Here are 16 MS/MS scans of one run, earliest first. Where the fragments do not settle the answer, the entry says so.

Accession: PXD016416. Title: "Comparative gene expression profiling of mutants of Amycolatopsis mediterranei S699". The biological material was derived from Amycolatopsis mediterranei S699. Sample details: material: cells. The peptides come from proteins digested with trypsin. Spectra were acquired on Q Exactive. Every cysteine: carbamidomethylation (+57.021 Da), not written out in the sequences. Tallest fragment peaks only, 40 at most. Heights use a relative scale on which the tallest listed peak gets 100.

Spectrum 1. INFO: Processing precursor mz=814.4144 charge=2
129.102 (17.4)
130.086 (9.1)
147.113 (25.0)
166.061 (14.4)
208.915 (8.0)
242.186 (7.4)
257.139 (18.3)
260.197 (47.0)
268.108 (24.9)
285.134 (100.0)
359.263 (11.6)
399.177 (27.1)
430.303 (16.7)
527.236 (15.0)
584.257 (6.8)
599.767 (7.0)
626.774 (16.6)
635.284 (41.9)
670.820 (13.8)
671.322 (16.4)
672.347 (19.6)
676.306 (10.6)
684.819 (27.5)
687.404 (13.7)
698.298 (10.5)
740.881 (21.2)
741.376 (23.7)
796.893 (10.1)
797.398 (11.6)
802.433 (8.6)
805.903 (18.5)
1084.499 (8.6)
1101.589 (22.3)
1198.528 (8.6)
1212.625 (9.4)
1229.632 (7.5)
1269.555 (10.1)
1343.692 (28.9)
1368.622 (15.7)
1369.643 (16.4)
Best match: FHNQGNKDQEAVIK
P(correct): 99%
Modifications: none; Order taken from the database: Q9-E10
Fragment matches:
129.102 (17.4) [y1-H2O]
130.086 (9.1) [y1-NH3]
147.113 (25.0) [y1]
166.061 (14.4) [?]
208.915 (8.0) [?]
242.186 (7.4) [y2-H2O]
257.139 (18.3) [a2]
260.197 (47.0) [y2]
268.108 (24.9) [?]
285.134 (100.0) [b2]
359.263 (11.6) [y3]
399.177 (27.1) [b3]
430.303 (16.7) [y4]
527.236 (15.0) [b4]
584.257 (6.8) [b5]
599.767 (7.0) [b10++]
626.774 (16.6) [b11-NH3++]
635.284 (41.9) [b11++]
670.820 (13.8) [?]
671.322 (16.4) [?]
672.347 (19.6) [y12++]
676.306 (10.6) [b12-NH3++]
684.819 (27.5) [b12++]
687.404 (13.7) [y6]
698.298 (10.5) [b6]
740.881 (21.2) [y13++]
741.376 (23.7) [y13++ iso1]
796.893 (10.1) [?]
797.398 (11.6) [?]
802.433 (8.6) [y7]
805.903 (18.5) [precursor-NH3++]
1084.499 (8.6) [?]
1101.589 (22.3) [y10]
1198.528 (8.6) [b10]
1212.625 (9.4) [y11-NH3]
1229.632 (7.5) [y11]
1269.555 (10.1) [b11]
1343.692 (28.9) [y12]
1368.622 (15.7) [b12]
1369.643 (16.4) [?]

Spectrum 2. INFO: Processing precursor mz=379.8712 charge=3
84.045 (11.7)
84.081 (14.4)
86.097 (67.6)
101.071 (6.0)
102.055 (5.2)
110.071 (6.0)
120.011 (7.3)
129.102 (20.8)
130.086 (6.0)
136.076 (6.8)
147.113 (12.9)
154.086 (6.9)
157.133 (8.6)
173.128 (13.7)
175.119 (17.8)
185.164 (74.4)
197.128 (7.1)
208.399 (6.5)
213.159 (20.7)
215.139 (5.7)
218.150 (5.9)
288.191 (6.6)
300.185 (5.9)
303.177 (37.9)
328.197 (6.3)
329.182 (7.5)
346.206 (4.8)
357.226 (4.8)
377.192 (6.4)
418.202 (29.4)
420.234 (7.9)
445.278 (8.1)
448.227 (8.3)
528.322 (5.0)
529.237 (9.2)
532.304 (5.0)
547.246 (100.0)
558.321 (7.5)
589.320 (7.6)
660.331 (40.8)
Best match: YRGATGSVQAK
P(correct): 90%
Modifications: none; Order taken from the database: Y1-G3
Fragment matches:
84.045 (11.7) [Q-NH3 immonium]
84.081 (14.4) [K-NH3 immonium]
86.097 (67.6) [?]
101.071 (6.0) [Q immonium]
102.055 (5.2) [?]
110.071 (6.0) [?]
120.011 (7.3) [?]
129.102 (20.8) [y1-H2O]
130.086 (6.0) [y1-NH3]
136.076 (6.8) [Y immonium]
147.113 (12.9) [y1]
154.086 (6.9) [?]
157.133 (8.6) [?]
173.128 (13.7) [?]
175.119 (17.8) [?]
185.164 (74.4) [?]
197.128 (7.1) [?]
208.399 (6.5) [?]
213.159 (20.7) [?]
215.139 (5.7) [?]
218.150 (5.9) [y2]
288.191 (6.6) [?]
300.185 (5.9) [?]
303.177 (37.9) [?]
328.197 (6.3) [y3-H2O]
329.182 (7.5) [y3-NH3]
346.206 (4.8) [y3]
357.226 (4.8) [?]
377.192 (6.4) [b3]
418.202 (29.4) [?]
420.234 (7.9) [a4]
445.278 (8.1) [y4]
448.227 (8.3) [b4]
528.322 (5.0) [?]
529.237 (9.2) [?]
532.304 (5.0) [y5]
547.246 (100.0) [?]
558.321 (7.5) [?]
589.320 (7.6) [y6]
660.331 (40.8) [?]

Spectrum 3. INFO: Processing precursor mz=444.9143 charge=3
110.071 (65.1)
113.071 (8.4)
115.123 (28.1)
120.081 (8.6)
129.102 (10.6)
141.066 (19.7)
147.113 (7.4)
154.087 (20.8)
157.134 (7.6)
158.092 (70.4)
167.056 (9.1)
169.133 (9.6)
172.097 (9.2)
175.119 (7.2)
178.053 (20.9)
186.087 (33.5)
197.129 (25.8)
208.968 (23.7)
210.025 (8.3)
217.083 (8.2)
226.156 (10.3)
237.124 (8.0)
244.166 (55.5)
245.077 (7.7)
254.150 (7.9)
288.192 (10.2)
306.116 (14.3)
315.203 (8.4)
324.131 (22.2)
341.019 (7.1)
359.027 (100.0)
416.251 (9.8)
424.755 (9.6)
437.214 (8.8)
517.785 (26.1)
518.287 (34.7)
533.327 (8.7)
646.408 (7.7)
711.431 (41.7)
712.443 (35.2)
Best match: NAIGEHPVVTAPK
P(correct): 99%
Modifications: none; Order taken from the database: N1-A2, G4-E5, H6-V9
Fragment matches:
110.071 (65.1) [H immonium]
113.071 (8.4) [?]
115.123 (28.1) [?]
120.081 (8.6) [?]
129.102 (10.6) [y1-H2O]
141.066 (19.7) [?]
147.113 (7.4) [y1]
154.087 (20.8) [?]
157.134 (7.6) [?]
158.092 (70.4) [a2]
167.056 (9.1) [?]
169.133 (9.6) [?]
172.097 (9.2) [?]
175.119 (7.2) [?]
178.053 (20.9) [?]
186.087 (33.5) [b2]
197.129 (25.8) [?]
208.968 (23.7) [?]
210.025 (8.3) [?]
217.083 (8.2) [?]
226.156 (10.3) [y2-H2O]
237.124 (8.0) [?]
244.166 (55.5) [y2]
245.077 (7.7) [?]
254.150 (7.9) [?]
288.192 (10.2) [?]
306.116 (14.3) [?]
315.203 (8.4) [y3]
324.131 (22.2) [internal GEH]
341.019 (7.1) [?]
359.027 (100.0) [?]
416.251 (9.8) [y4]
424.755 (9.6) [y8++]
437.214 (8.8) [internal IGEH]
517.785 (26.1) [y10++]
518.287 (34.7) [?]
533.327 (8.7) [?]
646.408 (7.7) [?]
711.431 (41.7) [?]
712.443 (35.2) [?]

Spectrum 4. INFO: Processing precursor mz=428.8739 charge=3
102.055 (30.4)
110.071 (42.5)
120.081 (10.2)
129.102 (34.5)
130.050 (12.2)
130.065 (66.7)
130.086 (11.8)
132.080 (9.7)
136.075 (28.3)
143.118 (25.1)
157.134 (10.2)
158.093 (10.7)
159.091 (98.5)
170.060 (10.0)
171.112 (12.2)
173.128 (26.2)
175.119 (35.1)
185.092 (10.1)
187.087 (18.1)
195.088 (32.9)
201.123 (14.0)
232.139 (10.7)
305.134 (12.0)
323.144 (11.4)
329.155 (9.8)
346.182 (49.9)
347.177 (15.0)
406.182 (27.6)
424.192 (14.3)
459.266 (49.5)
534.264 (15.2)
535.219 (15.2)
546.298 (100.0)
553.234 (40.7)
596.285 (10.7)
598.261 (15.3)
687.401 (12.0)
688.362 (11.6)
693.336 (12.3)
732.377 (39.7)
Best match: HGQTEWSLNGR
P(correct): 99%
Modifications: none; Order taken from the database: H1-G2
Fragment matches:
102.055 (30.4) [E immonium]
110.071 (42.5) [H immonium]
120.081 (10.2) [?]
129.102 (34.5) [?]
130.050 (12.2) [?]
130.065 (66.7) [?]
130.086 (11.8) [?]
132.080 (9.7) [?]
136.075 (28.3) [?]
143.118 (25.1) [?]
157.134 (10.2) [?]
158.093 (10.7) [y1-NH3]
159.091 (98.5) [W immonium]
170.060 (10.0) [?]
171.112 (12.2) [?]
173.128 (26.2) [internal SL-CO]
175.119 (35.1) [y1]
185.092 (10.1) [?]
187.087 (18.1) [?]
195.088 (32.9) [b2]
201.123 (14.0) [internal SL]
232.139 (10.7) [y2]
305.134 (12.0) [b3-H2O]
323.144 (11.4) [b3]
329.155 (9.8) [y3-NH3]
346.182 (49.9) [y3]
347.177 (15.0) [?]
406.182 (27.6) [b4-H2O]
424.192 (14.3) [b4]
459.266 (49.5) [y4]
534.264 (15.2) [?]
535.219 (15.2) [b5-H2O]
546.298 (100.0) [y5]
553.234 (40.7) [b5]
596.285 (10.7) [?]
598.261 (15.3) [?]
687.401 (12.0) [?]
688.362 (11.6) [?]
693.336 (12.3) [?]
732.377 (39.7) [y6]

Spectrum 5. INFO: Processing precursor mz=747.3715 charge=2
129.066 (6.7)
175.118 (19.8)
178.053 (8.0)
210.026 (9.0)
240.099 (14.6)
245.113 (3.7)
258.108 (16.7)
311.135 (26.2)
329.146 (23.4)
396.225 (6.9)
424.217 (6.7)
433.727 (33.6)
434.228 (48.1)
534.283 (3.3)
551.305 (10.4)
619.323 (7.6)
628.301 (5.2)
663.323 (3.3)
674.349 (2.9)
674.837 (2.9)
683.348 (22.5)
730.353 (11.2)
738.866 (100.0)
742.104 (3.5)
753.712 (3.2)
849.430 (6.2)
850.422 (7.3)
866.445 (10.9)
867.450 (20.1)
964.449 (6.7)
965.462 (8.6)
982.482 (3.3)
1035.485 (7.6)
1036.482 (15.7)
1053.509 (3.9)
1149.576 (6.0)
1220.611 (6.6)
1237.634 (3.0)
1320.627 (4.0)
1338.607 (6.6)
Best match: EQAIADSVEGYRR
P(correct): 90%
Modifications: none; Order taken from the database: E1-Q2, I4-D6, S7-E9, G10-R12
Fragment matches:
129.066 (6.7) [?]
175.118 (19.8) [y1]
178.053 (8.0) [?]
210.026 (9.0) [?]
240.099 (14.6) [b2-H2O]
245.113 (3.7) [?]
258.108 (16.7) [b2]
311.135 (26.2) [b3-H2O]
329.146 (23.4) [b3]
396.225 (6.9) [?]
424.217 (6.7) [b4-H2O]
433.727 (33.6) [y7++]
434.228 (48.1) [?]
534.283 (3.3) [y4-NH3]
551.305 (10.4) [y4]
619.323 (7.6) [?]
628.301 (5.2) [?]
663.323 (3.3) [y5-NH3]
674.349 (2.9) [?]
674.837 (2.9) [?]
683.348 (22.5) [?]
730.353 (11.2) [?]
738.866 (100.0) [?]
742.104 (3.5) [?]
753.712 (3.2) [?]
849.430 (6.2) [?]
850.422 (7.3) [?]
866.445 (10.9) [y7]
867.450 (20.1) [?]
964.449 (6.7) [y8-NH3]
965.462 (8.6) [?]
982.482 (3.3) [?]
1035.485 (7.6) [y9-NH3]
1036.482 (15.7) [?]
1053.509 (3.9) [?]
1149.576 (6.0) [?]
1220.611 (6.6) [?]
1237.634 (3.0) [?]
1320.627 (4.0) [?]
1338.607 (6.6) [?]

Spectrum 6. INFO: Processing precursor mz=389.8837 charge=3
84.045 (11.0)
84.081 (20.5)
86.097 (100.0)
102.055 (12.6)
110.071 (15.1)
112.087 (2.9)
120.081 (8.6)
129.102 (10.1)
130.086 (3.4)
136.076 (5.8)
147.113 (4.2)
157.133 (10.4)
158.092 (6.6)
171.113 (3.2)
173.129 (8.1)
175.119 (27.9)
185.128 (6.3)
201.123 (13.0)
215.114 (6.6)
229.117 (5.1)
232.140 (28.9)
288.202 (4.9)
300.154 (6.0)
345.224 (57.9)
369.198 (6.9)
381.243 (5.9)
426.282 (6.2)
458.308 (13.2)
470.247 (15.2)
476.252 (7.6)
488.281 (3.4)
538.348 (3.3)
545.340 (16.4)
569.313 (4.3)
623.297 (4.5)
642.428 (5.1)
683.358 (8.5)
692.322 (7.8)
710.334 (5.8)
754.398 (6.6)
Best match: KTYTESLIGR
P(correct): 99%
Modifications: none; Order taken from the database: K1-E5
Fragment matches:
84.045 (11.0) [E-H2O immonium]
84.081 (20.5) [K-NH3 immonium]
86.097 (100.0) [L/I immonium]
102.055 (12.6) [E immonium]
110.071 (15.1) [?]
112.087 (2.9) [R-NH3 immonium]
120.081 (8.6) [?]
129.102 (10.1) [?]
130.086 (3.4) [?]
136.076 (5.8) [Y immonium]
147.113 (4.2) [?]
157.133 (10.4) [?]
158.092 (6.6) [y1-NH3]
171.113 (3.2) [internal IG]
173.129 (8.1) [internal SL-CO]
175.119 (27.9) [y1]
185.128 (6.3) [?]
201.123 (13.0) [internal SL]
215.114 (6.6) [y2-NH3]
229.117 (5.1) [?]
232.140 (28.9) [y2]
288.202 (4.9) [?]
300.154 (6.0) [?]
345.224 (57.9) [y3]
369.198 (6.9) [?]
381.243 (5.9) [?]
426.282 (6.2) [?]
458.308 (13.2) [y4]
470.247 (15.2) [?]
476.252 (7.6) [b4-H2O]
488.281 (3.4) [?]
538.348 (3.3) [?]
545.340 (16.4) [y5]
569.313 (4.3) [?]
623.297 (4.5) [b5]
642.428 (5.1) [?]
683.358 (8.5) [?]
692.322 (7.8) [b6-H2O]
710.334 (5.8) [b6]
754.398 (6.6) [?]
Probable second peptide in the scan: LADLANVTGHR (3+), giving 185.128 [b2], 300.154 [b3], 369.198 [y3], 470.247 [y4], 569.313 [y5], 683.358 [y6], 754.398 [y7]

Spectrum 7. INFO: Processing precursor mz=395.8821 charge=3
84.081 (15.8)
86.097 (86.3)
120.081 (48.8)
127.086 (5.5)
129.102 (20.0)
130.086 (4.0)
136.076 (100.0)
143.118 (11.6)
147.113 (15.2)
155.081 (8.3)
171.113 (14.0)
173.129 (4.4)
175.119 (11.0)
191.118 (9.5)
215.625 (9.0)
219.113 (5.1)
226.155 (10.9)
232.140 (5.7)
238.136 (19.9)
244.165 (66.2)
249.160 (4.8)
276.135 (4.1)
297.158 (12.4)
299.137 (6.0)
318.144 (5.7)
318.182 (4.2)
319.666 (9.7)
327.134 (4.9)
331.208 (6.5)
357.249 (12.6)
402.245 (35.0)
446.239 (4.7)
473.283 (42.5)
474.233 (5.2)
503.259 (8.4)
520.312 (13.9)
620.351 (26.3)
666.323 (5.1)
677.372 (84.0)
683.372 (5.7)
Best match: GKGPYYYLPK
P(correct): 99%
Modifications: none; Order taken from the database: G1-Y5
Fragment matches:
84.081 (15.8) [K-NH3 immonium]
86.097 (86.3) [L/I immonium]
120.081 (48.8) [?]
127.086 (5.5) [internal GP-CO]
129.102 (20.0) [y1-H2O]
130.086 (4.0) [y1-NH3]
136.076 (100.0) [Y immonium]
143.118 (11.6) [?]
147.113 (15.2) [y1]
155.081 (8.3) [internal GP]
171.113 (14.0) [?]
173.129 (4.4) [?]
175.119 (11.0) [?]
191.118 (9.5) [?]
215.625 (9.0) [?]
219.113 (5.1) [?]
226.155 (10.9) [y2-H2O]
232.140 (5.7) [?]
238.136 (19.9) [?]
244.165 (66.2) [y2]
249.160 (4.8) [?]
276.135 (4.1) [?]
297.158 (12.4) [?]
299.137 (6.0) [internal YY-CO]
318.144 (5.7) [internal GPY]
318.182 (4.2) [?]
319.666 (9.7) [?]
327.134 (4.9) [internal YY]
331.208 (6.5) [?]
357.249 (12.6) [y3]
402.245 (35.0) [?]
446.239 (4.7) [internal KGPY]
473.283 (42.5) [?]
474.233 (5.2) [?]
503.259 (8.4) [b5]
520.312 (13.9) [y4]
620.351 (26.3) [?]
666.323 (5.1) [b6]
677.372 (84.0) [?]
683.372 (5.7) [y5]
Probable second peptide in the scan: IGFAAVGR (2+), giving 171.113 [b2], 175.119 [y1], 232.140 [y2], 318.182 [b3], 331.208 [y3], 402.245 [y4], 473.283 [y5], 620.351 [y6], 677.372 [y7]

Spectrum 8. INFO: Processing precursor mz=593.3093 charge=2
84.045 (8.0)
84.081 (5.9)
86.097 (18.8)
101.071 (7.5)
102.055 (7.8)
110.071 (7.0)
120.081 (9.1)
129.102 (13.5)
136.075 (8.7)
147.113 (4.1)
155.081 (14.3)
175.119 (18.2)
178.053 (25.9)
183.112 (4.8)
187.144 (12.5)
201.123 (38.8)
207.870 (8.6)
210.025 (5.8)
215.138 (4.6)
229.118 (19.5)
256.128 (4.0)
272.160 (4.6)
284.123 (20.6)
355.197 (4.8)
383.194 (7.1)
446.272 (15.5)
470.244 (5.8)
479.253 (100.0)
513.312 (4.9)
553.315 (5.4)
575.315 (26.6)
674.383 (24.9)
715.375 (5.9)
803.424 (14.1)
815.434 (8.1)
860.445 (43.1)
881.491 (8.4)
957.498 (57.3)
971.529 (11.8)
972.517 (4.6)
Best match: VEPGEVESALR
P(correct): 99%
Modifications: none; Order taken from the database: V1-E2, S8-L10
Fragment matches:
84.045 (8.0) [E-H2O immonium]
84.081 (5.9) [?]
86.097 (18.8) [L/I immonium]
101.071 (7.5) [?]
102.055 (7.8) [E immonium]
110.071 (7.0) [?]
120.081 (9.1) [?]
129.102 (13.5) [?]
136.075 (8.7) [?]
147.113 (4.1) [?]
155.081 (14.3) [internal PG]
175.119 (18.2) [y1]
178.053 (25.9) [?]
183.112 (4.8) [?]
187.144 (12.5) [?]
201.123 (38.8) [a2]
207.870 (8.6) [?]
210.025 (5.8) [?]
215.138 (4.6) [?]
229.118 (19.5) [b2]
256.128 (4.0) [?]
272.160 (4.6) [internal SAL]
284.123 (20.6) [internal EPG]
355.197 (4.8) [a4]
383.194 (7.1) [b4]
446.272 (15.5) [y4]
470.244 (5.8) [y9-H2O++]
479.253 (100.0) [y9++]
513.312 (4.9) [?]
553.315 (5.4) [?]
575.315 (26.6) [y5]
674.383 (24.9) [y6]
715.375 (5.9) [?]
803.424 (14.1) [y7]
815.434 (8.1) [?]
860.445 (43.1) [y8]
881.491 (8.4) [?]
957.498 (57.3) [y9]
971.529 (11.8) [?]
972.517 (4.6) [?]

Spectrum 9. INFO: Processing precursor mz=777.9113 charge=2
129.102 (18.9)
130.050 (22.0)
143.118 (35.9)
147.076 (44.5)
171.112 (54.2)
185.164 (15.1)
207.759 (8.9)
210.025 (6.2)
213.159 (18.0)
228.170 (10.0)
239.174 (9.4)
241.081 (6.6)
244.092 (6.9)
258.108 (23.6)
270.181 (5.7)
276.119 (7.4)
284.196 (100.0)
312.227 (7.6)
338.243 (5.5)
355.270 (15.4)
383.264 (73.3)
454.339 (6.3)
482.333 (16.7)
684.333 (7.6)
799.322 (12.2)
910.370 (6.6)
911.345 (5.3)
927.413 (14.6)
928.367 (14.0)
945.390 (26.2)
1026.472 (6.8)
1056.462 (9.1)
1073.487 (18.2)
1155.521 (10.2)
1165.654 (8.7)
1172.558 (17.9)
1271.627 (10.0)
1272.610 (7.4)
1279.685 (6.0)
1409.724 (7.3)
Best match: AVLVVKPASEGNNEQ
P(correct): 99%
Modifications: none; Order taken from the database: A1-V2, P7-N12
Fragment matches:
129.102 (18.9) [?]
130.050 (22.0) [y1-NH3]
143.118 (35.9) [a2]
147.076 (44.5) [y1]
171.112 (54.2) [b2]
185.164 (15.1) [internal VL-CO]
207.759 (8.9) [?]
210.025 (6.2) [?]
213.159 (18.0) [internal VL]
228.170 (10.0) [internal VK]
239.174 (9.4) [?]
241.081 (6.6) [?]
244.092 (6.9) [internal NE]
258.108 (23.6) [y2-H2O]
270.181 (5.7) [?]
276.119 (7.4) [y2]
284.196 (100.0) [b3]
312.227 (7.6) [internal VLV]
338.243 (5.5) [?]
355.270 (15.4) [a4]
383.264 (73.3) [b4]
454.339 (6.3) [a5]
482.333 (16.7) [b5]
684.333 (7.6) [?]
799.322 (12.2) [?]
910.370 (6.6) [?]
911.345 (5.3) [?]
927.413 (14.6) [?]
928.367 (14.0) [y9-NH3]
945.390 (26.2) [y9]
1026.472 (6.8) [?]
1056.462 (9.1) [y10-NH3]
1073.487 (18.2) [y10]
1155.521 (10.2) [y11-NH3]
1165.654 (8.7) [b12]
1172.558 (17.9) [y11]
1271.627 (10.0) [y12]
1272.610 (7.4) [?]
1279.685 (6.0) [?]
1409.724 (7.3) [?]

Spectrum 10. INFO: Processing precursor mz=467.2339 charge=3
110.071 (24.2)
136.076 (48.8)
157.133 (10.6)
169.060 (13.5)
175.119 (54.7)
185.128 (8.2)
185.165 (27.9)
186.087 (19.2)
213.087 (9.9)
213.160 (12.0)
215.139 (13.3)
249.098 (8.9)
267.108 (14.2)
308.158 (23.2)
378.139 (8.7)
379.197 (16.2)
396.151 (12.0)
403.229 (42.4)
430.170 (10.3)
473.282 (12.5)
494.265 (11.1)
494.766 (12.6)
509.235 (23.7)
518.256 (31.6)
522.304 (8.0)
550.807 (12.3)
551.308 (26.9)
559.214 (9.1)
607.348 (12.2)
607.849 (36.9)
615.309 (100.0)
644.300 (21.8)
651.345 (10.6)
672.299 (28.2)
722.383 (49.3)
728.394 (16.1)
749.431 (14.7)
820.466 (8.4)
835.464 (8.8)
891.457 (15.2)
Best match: LEEHYLPDLDR
P(correct): 99%
Modifications: none; Order taken from the database: L1-H4, L9-D10
Fragment matches:
110.071 (24.2) [H immonium]
136.076 (48.8) [Y immonium]
157.133 (10.6) [?]
169.060 (13.5) [?]
175.119 (54.7) [y1]
185.128 (8.2) [?]
185.165 (27.9) [?]
186.087 (19.2) [?]
213.087 (9.9) [internal PD]
213.160 (12.0) [?]
215.139 (13.3) [a2]
249.098 (8.9) [internal EH-H2O]
267.108 (14.2) [internal EH]
308.158 (23.2) [y5++]
378.139 (8.7) [internal EEH-H2O]
379.197 (16.2) [?]
396.151 (12.0) [internal EEH]
403.229 (42.4) [y3]
430.170 (10.3) [internal EHY]
473.282 (12.5) [?]
494.265 (11.1) [?]
494.766 (12.6) [?]
509.235 (23.7) [b4]
518.256 (31.6) [y4]
522.304 (8.0) [?]
550.807 (12.3) [?]
551.308 (26.9) [?]
559.214 (9.1) [internal EEHY]
607.348 (12.2) [?]
607.849 (36.9) [?]
615.309 (100.0) [y5]
644.300 (21.8) [a5]
651.345 (10.6) [?]
672.299 (28.2) [b5]
722.383 (49.3) [?]
728.394 (16.1) [y6]
749.431 (14.7) [?]
820.466 (8.4) [?]
835.464 (8.8) [?]
891.457 (15.2) [y7]

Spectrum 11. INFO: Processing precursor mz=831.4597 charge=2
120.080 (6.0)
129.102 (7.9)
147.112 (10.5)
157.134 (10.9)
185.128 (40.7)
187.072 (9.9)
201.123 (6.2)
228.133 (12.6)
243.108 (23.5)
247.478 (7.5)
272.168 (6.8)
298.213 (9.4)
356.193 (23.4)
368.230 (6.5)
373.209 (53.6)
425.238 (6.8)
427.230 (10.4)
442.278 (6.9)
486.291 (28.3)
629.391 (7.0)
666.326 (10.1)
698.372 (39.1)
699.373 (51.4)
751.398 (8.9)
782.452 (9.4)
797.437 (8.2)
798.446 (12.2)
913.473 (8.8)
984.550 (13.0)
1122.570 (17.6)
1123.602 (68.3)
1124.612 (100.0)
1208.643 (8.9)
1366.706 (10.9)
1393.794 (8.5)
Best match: LAINQPLDVPDLPEK
P(correct): 99%
Modifications: none; Order taken from the database: L1-A2, N4-D8, P10-D11, P13-E14
Fragment matches:
120.080 (6.0) [?]
129.102 (7.9) [y1-H2O]
147.112 (10.5) [y1]
157.134 (10.9) [a2]
185.128 (40.7) [b2]
187.072 (9.9) [?]
201.123 (6.2) [?]
228.133 (12.6) [?]
243.108 (23.5) [?]
247.478 (7.5) [?]
272.168 (6.8) [?]
298.213 (9.4) [b3]
356.193 (23.4) [internal INQ]
368.230 (6.5) [?]
373.209 (53.6) [y3]
425.238 (6.8) [internal PLDV]
427.230 (10.4) [internal AINQ]
442.278 (6.9) [?]
486.291 (28.3) [y4]
629.391 (7.0) [?]
666.326 (10.1) [?]
698.372 (39.1) [y6]
699.373 (51.4) [?]
751.398 (8.9) [?]
782.452 (9.4) [?]
797.437 (8.2) [y7]
798.446 (12.2) [?]
913.473 (8.8) [?]
984.550 (13.0) [?]
1122.570 (17.6) [?]
1123.602 (68.3) [?]
1124.612 (100.0) [?]
1208.643 (8.9) [?]
1366.706 (10.9) [?]
1393.794 (8.5) [?]

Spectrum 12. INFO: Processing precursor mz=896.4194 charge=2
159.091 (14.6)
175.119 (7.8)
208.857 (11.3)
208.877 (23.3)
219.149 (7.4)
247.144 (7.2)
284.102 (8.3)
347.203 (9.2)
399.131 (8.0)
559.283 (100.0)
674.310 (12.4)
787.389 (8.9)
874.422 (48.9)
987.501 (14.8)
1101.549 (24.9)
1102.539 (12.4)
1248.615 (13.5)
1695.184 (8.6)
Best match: WNDQFNLSLDPDTAR
P(correct): 99%
Modifications: none; Order taken from the database: W1-Q4, P11-D12, T13-A14
Fragment matches:
159.091 (14.6) [W immonium]
175.119 (7.8) [y1]
208.857 (11.3) [?]
208.877 (23.3) [?]
219.149 (7.4) [?]
247.144 (7.2) [?]
284.102 (8.3) [b2-NH3]
347.203 (9.2) [y3]
399.131 (8.0) [b3-NH3]
559.283 (100.0) [y5]
674.310 (12.4) [y6]
787.389 (8.9) [y7]
874.422 (48.9) [y8]
987.501 (14.8) [y9]
1101.549 (24.9) [y10]
1102.539 (12.4) [?]
1248.615 (13.5) [y11]
1695.184 (8.6) [?]

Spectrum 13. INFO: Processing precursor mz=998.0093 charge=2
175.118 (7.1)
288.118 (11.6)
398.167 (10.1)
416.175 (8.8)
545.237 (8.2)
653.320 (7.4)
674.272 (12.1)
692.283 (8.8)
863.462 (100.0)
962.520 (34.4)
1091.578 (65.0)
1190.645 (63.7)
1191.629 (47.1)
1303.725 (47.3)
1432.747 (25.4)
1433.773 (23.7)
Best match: TADAGFEIVEVPITFTER
P(correct): 99%
Modifications: none; Order taken from the database: T1-D3, A4-G5, P12-I13, T14-E17
Fragment matches:
175.118 (7.1) [y1]
288.118 (11.6) [b3]
398.167 (10.1) [b5-H2O]
416.175 (8.8) [b5]
545.237 (8.2) [b6-H2O]
653.320 (7.4) [y5]
674.272 (12.1) [b7-H2O]
692.283 (8.8) [b7]
863.462 (100.0) [y7]
962.520 (34.4) [y8]
1091.578 (65.0) [y9]
1190.645 (63.7) [y10]
1191.629 (47.1) [?]
1303.725 (47.3) [y11]
1432.747 (25.4) [y12]
1433.773 (23.7) [?]

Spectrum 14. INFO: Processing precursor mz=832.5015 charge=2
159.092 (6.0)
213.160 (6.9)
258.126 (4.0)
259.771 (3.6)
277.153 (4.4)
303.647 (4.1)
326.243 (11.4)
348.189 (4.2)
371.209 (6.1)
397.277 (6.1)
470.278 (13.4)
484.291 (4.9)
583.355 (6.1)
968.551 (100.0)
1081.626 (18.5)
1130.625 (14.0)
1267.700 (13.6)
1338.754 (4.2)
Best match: VLLAWLPAGTPIIGSR
P(correct): 90%
Modifications: none; Order taken from the database: V1-L2, P7-R16
Fragment matches:
159.092 (6.0) [W immonium]
213.160 (6.9) [b2]
258.126 (4.0) [?]
259.771 (3.6) [?]
277.153 (4.4) [?]
303.647 (4.1) [?]
326.243 (11.4) [b3]
348.189 (4.2) [?]
371.209 (6.1) [?]
397.277 (6.1) [b4]
470.278 (13.4) [?]
484.291 (4.9) [internal LLAW]
583.355 (6.1) [b5]
968.551 (100.0) [y10]
1081.626 (18.5) [y11]
1130.625 (14.0) [?]
1267.700 (13.6) [y12]
1338.754 (4.2) [y13]

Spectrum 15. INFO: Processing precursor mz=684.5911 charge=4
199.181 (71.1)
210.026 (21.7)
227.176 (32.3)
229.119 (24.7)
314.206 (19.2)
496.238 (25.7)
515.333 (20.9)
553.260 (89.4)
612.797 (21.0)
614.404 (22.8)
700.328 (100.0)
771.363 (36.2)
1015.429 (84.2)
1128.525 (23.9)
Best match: ILSPEGGDKPTGELAAAIDEAFGSFDK
P(correct): 90%
Modifications: none; Order taken from the database: P4-A17, D19-E20, S24-K27
Fragment matches:
199.181 (71.1) [a2]
210.026 (21.7) [?]
227.176 (32.3) [b2]
229.119 (24.7) [internal ID]
314.206 (19.2) [b3]
496.238 (25.7) [y4]
515.333 (20.9) [?]
553.260 (89.4) [y5]
612.797 (21.0) [?]
614.404 (22.8) [?]
700.328 (100.0) [y6]
771.363 (36.2) [y7]
1015.429 (84.2) [y9]
1128.525 (23.9) [y10]

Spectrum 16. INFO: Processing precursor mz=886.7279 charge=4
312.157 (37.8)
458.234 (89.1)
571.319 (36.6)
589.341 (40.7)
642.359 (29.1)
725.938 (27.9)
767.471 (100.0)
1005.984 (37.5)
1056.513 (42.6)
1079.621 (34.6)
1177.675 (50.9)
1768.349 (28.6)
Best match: RGVELVLPVDVLAATGFAADAEHEVVAATAIPADR
P(correct): 60%
Fragment matches:
312.157 (37.8) [?]
458.234 (89.1) [y4]
571.319 (36.6) [y5]
589.341 (40.7) [b11++]
642.359 (29.1) [y6]
725.938 (27.9) [?]
767.471 (100.0) [b7]
1005.984 (37.5) [y20++]
1056.513 (42.6) [y21++]
1079.621 (34.6) [?]
1177.675 (50.9) [b11]
1768.349 (28.6) [?]